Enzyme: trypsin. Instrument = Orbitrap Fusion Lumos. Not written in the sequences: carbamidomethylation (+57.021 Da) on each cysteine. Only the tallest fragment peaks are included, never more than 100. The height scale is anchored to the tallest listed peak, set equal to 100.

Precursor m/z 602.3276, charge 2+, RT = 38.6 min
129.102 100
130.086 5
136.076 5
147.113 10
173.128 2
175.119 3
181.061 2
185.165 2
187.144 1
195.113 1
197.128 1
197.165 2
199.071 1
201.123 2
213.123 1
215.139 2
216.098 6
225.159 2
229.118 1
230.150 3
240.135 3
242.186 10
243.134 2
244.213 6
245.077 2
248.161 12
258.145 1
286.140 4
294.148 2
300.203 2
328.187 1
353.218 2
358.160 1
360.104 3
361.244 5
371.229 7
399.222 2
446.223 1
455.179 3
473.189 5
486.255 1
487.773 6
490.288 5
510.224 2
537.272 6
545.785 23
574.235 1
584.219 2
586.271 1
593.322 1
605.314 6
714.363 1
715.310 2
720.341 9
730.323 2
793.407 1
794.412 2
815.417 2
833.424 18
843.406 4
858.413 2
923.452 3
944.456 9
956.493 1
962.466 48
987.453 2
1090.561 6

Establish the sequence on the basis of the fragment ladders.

From precursor m/z 602.3276 and charge 2+, the neutral mass comes to 1202.641 Da.

y series from the C-terminal end, starting value H2O + H+ (19.018):
y1 147.113: +128.095 = K
y2 248.161: +101.048 = T
y3 361.244: +113.083 = L/I
y4 490.288: +129.044 = E
y5 605.314: +115.026 = D
y6 720.341: +115.027 = D
y7 833.424: +113.083 = L/I
y8 962.466: +129.042 = E
y9 1090.561: +128.095 = K
MH+ minus the last y ion: 113.09 = L/I

b series, reading in from the N-terminus, initial value a proton (1.007):
b2 242.186: +241.179 = perhaps K + L/I (order unknown)
b3 371.229: +129.043 = E
b? 714.363: +343.134 = a gap (residues unknown)
b? 843.406: +129.043 = E
b? 956.493: +113.087 = L/I
Interval from the last b ion to the full peptide (MH+ less H2O): 229.14 = perhaps K + T (order unknown)

Result: IKELDDEITK, 1202.639 Da (calculated). The masses do not tell L from I, so that choice is not read from the ladders.

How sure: secure, 99%
Fragment ions: 129.102 y1-H2O, 130.086 y1-NH3, 147.113 y1, 187.144 internal IT-CO, 197.128 internal IT-H2O, 201.123 internal LD-CO, 215.139 internal IT, 225.159 b2-NH3, 229.118 internal LD, 230.150 y2-H2O, 240.135 internal KE-H2O, 242.186 b2, 243.134 internal EL, 245.077 internal DE, 248.161 y2, 258.145 internal KE, 353.218 b3-H2O, 358.160 internal ELD, 360.104 internal DDE, 361.244 y3, 371.229 b3, 473.189 internal ELDD, 486.255 internal KELD, 490.288 y4, 537.272 y9-NH3++, 545.785 y9++, 593.322 p-H2O++, 605.314 y5, 714.363 b6, 720.341 y6, 815.417 y7-H2O, 833.424 y7, 843.406 b7, 944.456 y8-H2O, 956.493 b8, 962.466 y8, 1090.561 y9